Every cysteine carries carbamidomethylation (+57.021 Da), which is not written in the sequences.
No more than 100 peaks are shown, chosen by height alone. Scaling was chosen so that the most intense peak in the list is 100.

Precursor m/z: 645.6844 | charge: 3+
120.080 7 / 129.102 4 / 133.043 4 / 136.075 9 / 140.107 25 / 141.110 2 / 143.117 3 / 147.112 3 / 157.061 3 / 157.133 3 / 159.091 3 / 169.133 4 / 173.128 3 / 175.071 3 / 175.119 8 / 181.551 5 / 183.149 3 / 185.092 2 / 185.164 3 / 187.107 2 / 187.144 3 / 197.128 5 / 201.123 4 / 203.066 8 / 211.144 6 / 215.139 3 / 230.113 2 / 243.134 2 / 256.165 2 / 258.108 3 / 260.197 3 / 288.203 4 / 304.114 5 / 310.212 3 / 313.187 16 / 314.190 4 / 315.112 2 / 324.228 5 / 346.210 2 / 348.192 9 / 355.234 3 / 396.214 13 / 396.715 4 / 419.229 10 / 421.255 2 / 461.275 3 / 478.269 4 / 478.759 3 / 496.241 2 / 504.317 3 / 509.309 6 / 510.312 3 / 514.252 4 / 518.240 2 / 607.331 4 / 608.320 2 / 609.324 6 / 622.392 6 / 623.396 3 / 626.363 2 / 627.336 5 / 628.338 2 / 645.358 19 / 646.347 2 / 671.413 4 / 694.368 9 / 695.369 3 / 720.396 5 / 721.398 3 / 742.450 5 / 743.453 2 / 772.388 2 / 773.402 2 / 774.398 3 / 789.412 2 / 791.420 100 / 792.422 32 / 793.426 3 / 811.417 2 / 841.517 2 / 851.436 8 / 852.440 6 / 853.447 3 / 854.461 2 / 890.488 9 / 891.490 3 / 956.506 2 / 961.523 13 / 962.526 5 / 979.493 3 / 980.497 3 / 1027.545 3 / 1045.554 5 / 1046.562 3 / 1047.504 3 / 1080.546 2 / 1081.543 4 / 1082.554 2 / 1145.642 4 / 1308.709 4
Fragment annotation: 791.420 = y6, 792.422 = y6 isotope, 396.214 = y6²⁺, 961.523 = y8, 419.229 = internal YK[Propionyl]A, 694.368 = y5, 348.192 = internal YK[Propionyl], 136.075 = imm Y, 890.488 = y7, 203.066 = b2, 175.119 = y1, 120.080 = imm F, 211.144 = internal PL, 609.324 = b6-H2O, 742.450 = internal PLIYK[Propionyl]A, 962.526 = y8 isotope, 627.336 = b6, 197.128 = internal VP, 304.114 = b3, 324.228 = internal PLI, 1045.554 = b9, 607.331 = y4, 396.715 = y6²⁺ isotope, 671.413 = internal PLIYK[Propionyl], 1308.709 = y10, 514.252 = b5, 1145.642 = y9, 169.133 = internal VP-CO, 1027.545 = b9-H2O, 774.398 = y6-NH3, 175.071 = a2, 183.149 = internal PL-CO, 891.490 = y7 isotope, 159.091 = imm W, 355.234 = internal K[Propionyl]AV, 461.275 = internal IYK[Propionyl], 793.426 = y6 2nd isotope, 695.369 = y5 isotope, 478.759 = b8-H2O²⁺, 1046.562 = b9 isotope, 956.506 = b8-H2O, 773.402 = y6-H2O, 185.092 = internal PS, 628.338 = b6 isotope, 743.453 = internal PLIYK[Propionyl]A isotope, 421.255 = y3, 772.388 = b7-H2O, 256.165 = internal K[Propionyl]A, 496.241 = b5-H2O, 518.240 = internal PSWF
ID: SDTPLIYK[Propionyl]AVPSWFVR, 0.90
Monoisotopic mass: 1934.0302 Da; Error: +0.6 ppm; Bond coverage: 12 of 15; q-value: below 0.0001; Protein: Isoleucine--tRNA ligase, cytoplasmic (IARS1, P41252); Residues: 403-418; Organism: Homo sapiens; Neutral mass: 1934.031 Da; Order not shown by the fragments: S1-D2, P4-L5, F14-V15

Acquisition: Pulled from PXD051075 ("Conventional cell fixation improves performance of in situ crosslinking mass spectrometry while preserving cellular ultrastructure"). Species in the dataset: Escherichia coli and Homo sapiens. The digesting enzyme was trypsin. Run on Orbitrap Eclipse, fragmented with HCD.